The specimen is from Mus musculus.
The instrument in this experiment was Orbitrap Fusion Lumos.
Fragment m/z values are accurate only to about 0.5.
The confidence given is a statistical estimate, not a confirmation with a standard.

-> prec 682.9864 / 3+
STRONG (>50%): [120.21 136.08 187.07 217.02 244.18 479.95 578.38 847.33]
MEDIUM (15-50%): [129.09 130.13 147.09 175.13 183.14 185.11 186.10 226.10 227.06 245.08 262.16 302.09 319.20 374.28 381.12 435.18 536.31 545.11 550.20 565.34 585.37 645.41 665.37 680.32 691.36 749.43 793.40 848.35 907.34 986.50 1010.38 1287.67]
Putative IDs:
  FNGEDVDTIS(ph)PTLGFNIK (fairly high, 90%)
  FNGEDVDTISPT(ph)LGFNIK (very low, 5%)
The fragments leave the site open.
Elemental formula: C88H136N21O33P | Bond coverage: 7 of 17 | Source protein: ADP-ribosylation factor-like protein 2 (Arl2, Q9D0J4) | Precursor neutral mass: 2045.937 Da | Order taken from the database: F1-N2, E4-T8, I9-T12, G14-F15, N16-I17
Assigned peaks for the leading candidate: y1 147.09; y3 374.28; y5 578.38; y6 691.36; y10(2+) 585.37; b2 262.16; b3 319.20; y1-H2O 129.09; y9-H3PO4(2+) 479.95; b2-H2O 244.18; imm(F) 120.21